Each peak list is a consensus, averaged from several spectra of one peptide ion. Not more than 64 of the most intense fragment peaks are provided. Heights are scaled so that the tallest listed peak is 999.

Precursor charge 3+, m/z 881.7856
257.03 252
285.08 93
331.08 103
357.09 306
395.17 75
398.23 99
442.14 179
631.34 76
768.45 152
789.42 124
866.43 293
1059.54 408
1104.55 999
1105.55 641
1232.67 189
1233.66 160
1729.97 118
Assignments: b(3) 357.09, y(7)++ 395.17, y(7) 789.42, y(10) 1104.55, y(10) isotope 1105.55, y(11) 1232.67, y(11) isotope 1233.66, y(15) 1729.97
Match: DIQQQMAVPVWDKPMSLPGYIAR, 60%

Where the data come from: The sample was sourced from Zea mays. These are HCD spectra. Fragment masses are of low resolution, good to about 0.5 m/z.